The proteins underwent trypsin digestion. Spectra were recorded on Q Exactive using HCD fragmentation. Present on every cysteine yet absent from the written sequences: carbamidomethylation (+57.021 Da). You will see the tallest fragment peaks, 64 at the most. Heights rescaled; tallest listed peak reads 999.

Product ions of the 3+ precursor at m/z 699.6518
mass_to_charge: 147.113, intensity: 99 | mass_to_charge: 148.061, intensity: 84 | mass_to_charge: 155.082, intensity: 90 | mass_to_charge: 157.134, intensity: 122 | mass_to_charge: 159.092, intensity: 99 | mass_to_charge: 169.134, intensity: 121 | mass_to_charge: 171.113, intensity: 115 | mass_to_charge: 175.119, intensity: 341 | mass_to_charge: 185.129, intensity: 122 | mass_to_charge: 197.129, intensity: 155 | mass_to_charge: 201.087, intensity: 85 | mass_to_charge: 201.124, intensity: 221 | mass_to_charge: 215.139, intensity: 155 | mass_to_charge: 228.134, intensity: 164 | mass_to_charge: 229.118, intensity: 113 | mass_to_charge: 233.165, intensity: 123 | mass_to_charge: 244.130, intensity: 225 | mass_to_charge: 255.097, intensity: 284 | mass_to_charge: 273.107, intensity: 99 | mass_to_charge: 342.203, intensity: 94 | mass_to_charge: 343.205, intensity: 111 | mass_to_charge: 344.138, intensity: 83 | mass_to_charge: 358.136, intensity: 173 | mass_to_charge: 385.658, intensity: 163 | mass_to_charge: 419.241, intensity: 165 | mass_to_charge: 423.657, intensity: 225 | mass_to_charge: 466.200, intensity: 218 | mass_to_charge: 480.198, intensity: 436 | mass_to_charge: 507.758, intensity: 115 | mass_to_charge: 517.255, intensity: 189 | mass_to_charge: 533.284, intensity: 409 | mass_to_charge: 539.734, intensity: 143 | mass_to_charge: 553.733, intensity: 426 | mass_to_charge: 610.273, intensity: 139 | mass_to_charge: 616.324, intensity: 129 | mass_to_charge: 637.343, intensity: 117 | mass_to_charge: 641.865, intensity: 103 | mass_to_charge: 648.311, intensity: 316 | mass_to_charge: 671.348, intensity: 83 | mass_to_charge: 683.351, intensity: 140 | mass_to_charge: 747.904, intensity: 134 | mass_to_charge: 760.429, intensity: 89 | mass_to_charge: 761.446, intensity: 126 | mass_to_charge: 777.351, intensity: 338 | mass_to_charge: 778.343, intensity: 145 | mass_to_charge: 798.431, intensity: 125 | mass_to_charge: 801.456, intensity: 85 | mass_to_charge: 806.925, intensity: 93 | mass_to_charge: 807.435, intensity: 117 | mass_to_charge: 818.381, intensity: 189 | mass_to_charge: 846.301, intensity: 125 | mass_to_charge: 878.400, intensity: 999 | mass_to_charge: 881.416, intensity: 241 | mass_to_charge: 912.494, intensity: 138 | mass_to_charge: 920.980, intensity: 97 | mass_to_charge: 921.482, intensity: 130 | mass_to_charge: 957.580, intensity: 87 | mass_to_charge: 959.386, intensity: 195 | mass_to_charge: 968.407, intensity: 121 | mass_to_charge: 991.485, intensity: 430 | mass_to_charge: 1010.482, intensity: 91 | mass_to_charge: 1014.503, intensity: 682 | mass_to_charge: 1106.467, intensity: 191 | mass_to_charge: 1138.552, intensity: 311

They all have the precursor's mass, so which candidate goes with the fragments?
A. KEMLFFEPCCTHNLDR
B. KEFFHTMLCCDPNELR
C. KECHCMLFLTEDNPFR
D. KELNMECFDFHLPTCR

Candidate C. b and y ions matched in the spectrum: 1 for A, 1 for B, 16 for C and 2 for D.

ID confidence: 0.99
Peak labels:
| m/z | ion |
|---|---|
| 175.119 | y1 |
| 197.129 | int. LT-H2O |
| 215.139 | int. LT |
| 358.136 | b5++ |
| 419.241 | y3 |
| 423.657 | b6++ |
| 480.198 | b7++ |
| 533.284 | y4 |
| 553.733 | b8++ |
| 610.273 | b9++ |
| 648.311 | y5 |
| 777.351 | y6 |
| 846.301 | b6 |
| 878.400 | y7 |
| 959.386 | b7 |
| 991.485 | y8 |
| 1106.467 | b8 |
| 1138.552 | y9 |